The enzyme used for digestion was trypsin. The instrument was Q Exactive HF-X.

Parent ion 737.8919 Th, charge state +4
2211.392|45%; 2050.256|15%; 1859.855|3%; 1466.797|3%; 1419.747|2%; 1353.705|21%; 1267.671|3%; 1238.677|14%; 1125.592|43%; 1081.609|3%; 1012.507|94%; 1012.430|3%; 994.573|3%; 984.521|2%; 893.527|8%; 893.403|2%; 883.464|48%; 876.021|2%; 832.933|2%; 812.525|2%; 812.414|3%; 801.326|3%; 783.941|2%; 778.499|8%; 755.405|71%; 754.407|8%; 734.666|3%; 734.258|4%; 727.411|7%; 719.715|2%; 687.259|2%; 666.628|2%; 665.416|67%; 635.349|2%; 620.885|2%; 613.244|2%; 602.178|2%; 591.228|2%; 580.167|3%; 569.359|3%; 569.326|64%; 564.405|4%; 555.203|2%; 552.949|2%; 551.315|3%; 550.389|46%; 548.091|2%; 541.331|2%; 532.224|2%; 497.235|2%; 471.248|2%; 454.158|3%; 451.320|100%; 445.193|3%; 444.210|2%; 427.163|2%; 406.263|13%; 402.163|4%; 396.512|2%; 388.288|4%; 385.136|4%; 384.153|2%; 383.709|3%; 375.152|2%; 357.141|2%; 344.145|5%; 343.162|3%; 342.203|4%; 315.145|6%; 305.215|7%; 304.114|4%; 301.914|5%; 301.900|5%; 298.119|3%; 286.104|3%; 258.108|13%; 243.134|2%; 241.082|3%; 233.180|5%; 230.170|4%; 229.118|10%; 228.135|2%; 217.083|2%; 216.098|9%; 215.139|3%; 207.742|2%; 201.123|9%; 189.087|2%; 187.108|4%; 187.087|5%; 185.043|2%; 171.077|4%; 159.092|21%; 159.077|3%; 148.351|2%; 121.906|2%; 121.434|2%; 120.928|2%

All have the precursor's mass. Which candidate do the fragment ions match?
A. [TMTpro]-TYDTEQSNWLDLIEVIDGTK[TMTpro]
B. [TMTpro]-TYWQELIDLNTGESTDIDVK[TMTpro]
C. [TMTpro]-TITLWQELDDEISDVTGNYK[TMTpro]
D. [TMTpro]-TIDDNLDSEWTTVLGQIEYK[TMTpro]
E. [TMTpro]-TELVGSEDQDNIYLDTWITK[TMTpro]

Option B. Counting the matched b and y ions gives 3 for A, 17 for B, 2 for C, 2 for D and 2 for E.

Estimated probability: 99%
Assignments: 451.320 y1 | 1012.507 b5 | 755.405 b3 | 665.416 y3 | 569.326 b2 | 883.464 b4 | 550.389 y2 | 1125.592 b6 | 1353.705 b8 | 159.092 immonium W | 1238.677 b7 | 258.108 int QE | 406.263 b1 | 229.118 int ID | 201.123 int ID-CO | 216.098 int NT | 893.527 y5 | 778.499 y4 | 305.215 whole tag | 727.411 a3 | 315.145 int WQ | 344.145 int DID | 342.203 int LID | 402.163 int NTGE | 171.077 int ST-H2O | 304.114 int STD | 994.573 y6 | 286.104 int STD-H2O | 215.139 int EL-CO | 1081.609 y7 | 159.077 int TG | 445.193 int TDID | 1267.671 y9 | 1466.797 b9 | 343.162 int DLN | 551.315 b2-H2O | 444.210 int DLNT | 217.083 int ES | 228.135 int LN | 243.134 int EL | 471.248 int ELID | 541.331 a2 | 375.152 int TGES | 189.087 int ST